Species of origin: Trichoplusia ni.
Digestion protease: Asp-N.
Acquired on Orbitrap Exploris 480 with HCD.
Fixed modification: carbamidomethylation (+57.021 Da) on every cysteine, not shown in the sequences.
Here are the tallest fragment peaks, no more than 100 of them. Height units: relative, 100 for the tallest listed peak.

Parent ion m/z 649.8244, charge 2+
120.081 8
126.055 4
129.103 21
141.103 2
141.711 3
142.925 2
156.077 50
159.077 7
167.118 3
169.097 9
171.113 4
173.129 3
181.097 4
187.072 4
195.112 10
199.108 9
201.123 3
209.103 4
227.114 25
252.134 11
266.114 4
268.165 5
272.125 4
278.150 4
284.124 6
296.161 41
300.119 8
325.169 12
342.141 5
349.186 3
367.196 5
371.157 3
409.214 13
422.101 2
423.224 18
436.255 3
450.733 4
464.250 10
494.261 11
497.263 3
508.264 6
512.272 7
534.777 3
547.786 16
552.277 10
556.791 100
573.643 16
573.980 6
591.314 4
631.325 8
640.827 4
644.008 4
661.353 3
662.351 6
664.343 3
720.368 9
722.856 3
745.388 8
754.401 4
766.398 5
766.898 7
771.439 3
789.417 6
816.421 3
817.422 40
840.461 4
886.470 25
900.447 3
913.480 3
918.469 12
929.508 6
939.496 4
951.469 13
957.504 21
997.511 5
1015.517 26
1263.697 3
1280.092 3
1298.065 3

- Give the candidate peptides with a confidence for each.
  DAPPTPAPPLDAH [confident, 99%]

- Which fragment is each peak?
  y11²⁺ at 556.79 | y1 at 156.08 | int. PPT at 296.16 | y8 at 817.42 | y10 at 1015.52 | y2 at 227.11 | b10 at 957.50 | int. PPLD at 423.22 | y11-H2O²⁺ at 547.79 | y8²⁺ at 409.21 | y6²⁺ at 325.17 | y9 at 918.47 | int. PPLDA at 494.26 | y5 at 552.28 | int. PP at 195.11 | int. PPTPA at 464.25 | int. PT at 199.11 | int. AP at 169.10 | y7 at 720.37 | y6-H2O at 631.33 | a2 at 159.08 | b3 at 284.12 | a10 at 929.51 | y10²⁺ at 508.26 | y10-H2O at 997.51 | int. APPT at 367.20 | y3 at 342.14 | b2 at 187.07 | y2-H2O at 209.10 | b10-H2O at 939.50 | y9-H2O²⁺ at 450.73 | int. PAPPLD at 591.31 | b3-H2O at 266.11 | int. PT-CO at 171.11 | int. PPT-H2O at 278.15 | int. PT-H2O at 181.10 | int. PP-CO at 167.12 | int. AP-CO at 141.10